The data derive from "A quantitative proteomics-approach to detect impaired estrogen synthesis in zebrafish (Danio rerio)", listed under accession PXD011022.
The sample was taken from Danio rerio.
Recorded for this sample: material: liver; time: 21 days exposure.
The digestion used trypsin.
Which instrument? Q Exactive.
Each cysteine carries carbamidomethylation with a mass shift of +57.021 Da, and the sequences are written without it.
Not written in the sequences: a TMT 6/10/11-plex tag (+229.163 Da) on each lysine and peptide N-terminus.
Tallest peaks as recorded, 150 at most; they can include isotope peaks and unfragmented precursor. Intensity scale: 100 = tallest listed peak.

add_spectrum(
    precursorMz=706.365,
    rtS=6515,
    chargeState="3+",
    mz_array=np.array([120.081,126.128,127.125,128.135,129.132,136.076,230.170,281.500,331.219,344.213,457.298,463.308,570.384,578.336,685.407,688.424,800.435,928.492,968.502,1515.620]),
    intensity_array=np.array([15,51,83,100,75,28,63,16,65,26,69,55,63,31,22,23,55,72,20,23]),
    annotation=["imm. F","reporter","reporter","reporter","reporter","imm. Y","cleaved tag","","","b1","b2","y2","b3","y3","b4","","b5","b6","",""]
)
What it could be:
  NLIDDQLMGYFDSK	99%
PTMs: only the fixed ones
Calculated mass: 2116.0916 Da
Matched intensity: 85%
Protein match: Major histocompatibility complex class I UBA precursor (mhc1uba, Q31365)
Taxon: Danio rerio
Precursor neutral mass: 2116.073 Da